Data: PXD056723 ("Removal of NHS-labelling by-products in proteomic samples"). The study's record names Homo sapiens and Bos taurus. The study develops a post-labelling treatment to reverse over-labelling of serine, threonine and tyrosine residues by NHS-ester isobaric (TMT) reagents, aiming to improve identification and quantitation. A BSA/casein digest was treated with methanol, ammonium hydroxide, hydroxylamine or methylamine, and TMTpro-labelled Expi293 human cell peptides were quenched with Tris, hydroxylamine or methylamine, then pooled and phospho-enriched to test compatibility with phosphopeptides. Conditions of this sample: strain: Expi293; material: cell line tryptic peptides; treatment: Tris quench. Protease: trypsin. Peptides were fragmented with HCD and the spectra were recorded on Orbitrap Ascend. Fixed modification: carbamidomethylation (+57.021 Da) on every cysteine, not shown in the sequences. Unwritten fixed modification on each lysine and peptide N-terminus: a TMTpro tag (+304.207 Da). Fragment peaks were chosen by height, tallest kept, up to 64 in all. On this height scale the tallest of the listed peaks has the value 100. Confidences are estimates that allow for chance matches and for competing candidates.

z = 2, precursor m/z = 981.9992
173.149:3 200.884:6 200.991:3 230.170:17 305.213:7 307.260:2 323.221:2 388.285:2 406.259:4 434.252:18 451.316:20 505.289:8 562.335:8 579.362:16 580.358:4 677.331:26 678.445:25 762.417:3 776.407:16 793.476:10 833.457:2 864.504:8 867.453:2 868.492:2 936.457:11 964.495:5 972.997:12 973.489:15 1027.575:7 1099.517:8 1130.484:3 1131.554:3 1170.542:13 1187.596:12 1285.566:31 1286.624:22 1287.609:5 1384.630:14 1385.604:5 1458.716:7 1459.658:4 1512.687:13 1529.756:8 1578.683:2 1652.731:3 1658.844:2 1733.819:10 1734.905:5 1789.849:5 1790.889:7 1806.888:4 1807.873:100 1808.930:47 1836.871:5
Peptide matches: {"EAGDVCYADVQK": "high, 99%"}
Modifications: only the fixed ones | Chemical formula: C72[13C]14H137N17[15N]4O28S | Calculated mass: 1962.0014 Da | Error: -8.9 ppm | Intensity explained: 49% | Cleavages seen: 10 of 11 | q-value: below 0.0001 | Residues the ladder does not order: G3-D4
Fragment matches: 451.316 [y1], 678.445 [y3], 793.476 [y4], 864.504 [y5], 1027.575 [y6], 1187.596 [y7], 1458.716 [y10], 1529.756 [y11], 434.252 [b1], 505.289 [b2], 677.331 [b4], 776.407 [b5], 936.457 [b6], 1099.517 [b7], 1170.542 [b8], 1285.566 [b9], 1384.630 [b10], 1512.687 [b11], 406.259 [a1], 972.997 [precursor-H2O++], 973.489 [precursor-NH3++], 305.213 [tag ion]